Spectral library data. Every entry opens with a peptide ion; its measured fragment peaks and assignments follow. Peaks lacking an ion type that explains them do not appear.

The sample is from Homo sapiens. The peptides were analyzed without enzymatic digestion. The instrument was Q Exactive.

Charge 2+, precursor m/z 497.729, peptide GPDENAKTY
127.087 636 a(2)
136.076 236 Y immonium
155.081 580 b(2)
182.081 531 y(1)
252.097 241 b(3)-H2O
270.110 603 b(3)
283.130 430 y(2)
430.155 315 int. DENA
813.375 497 b(8)
840.371 999 y(7)
Estimated probability: 98%

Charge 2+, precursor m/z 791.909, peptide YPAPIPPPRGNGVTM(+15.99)
136.076 29 Y immonium
141.102 11 int. PA-CO
166.054 13 y(1)
169.097 31 int. PA
183.149 42 int. PI-CO
211.144 24 int. PI
233.128 62 a(2)
261.123 117 b(2)
266.151 22 int. PAP
267.102 17 y(2)
314.150 18 b(3)-H2O
332.160 87 b(3)
379.233 48 int. PAPI
429.215 40 b(4)
472.735 20 y(9)++
514.303 100 a(5)
542.296 97 b(5)
783.405 13 y(8)-CH4SO
847.403 17 y(8)
944.460 79 y(9)
977.514 259 y(10)-CH4SO
1023.509 19 y(10)-H2O
1041.514 999 y(10)
1090.597 13 y(11)-CH4SO
1154.608 36 y(11)
1187.654 147 y(12)-CH4SO
1234.641 12 y(12)-NH3
1251.651 233 y(12)
1316.706 16 b(13)
1322.686 94 y(13)
1582.808 139 parent
Estimated probability: 99%

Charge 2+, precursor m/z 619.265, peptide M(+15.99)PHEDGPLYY
136.076 999 Y immonium
181.097 15 b(2)-CH4SO
182.081 217 y(1)
235.119 113 int. PH
267.109 30 int. HE
345.144 268 y(2)
381.648 24 b(7)-H2O++
439.156 38 int. HEDG
479.187 19 int. PHED
511.198 32 b(4)
536.207 25 int. PHEDG
626.226 26 b(5)
633.263 52 int. PHEDGP
665.231 16 b(6)-H2O
683.245 310 b(6)
780.299 256 b(7)
829.385 218 b(8)-CH4SO
865.387 208 a(8)
875.372 70 b(8)-H2O
893.382 933 b(8)
992.450 68 b(9)-CH4SO
1028.446 45 a(9)
1056.444 136 b(9)
Estimated probability: 99%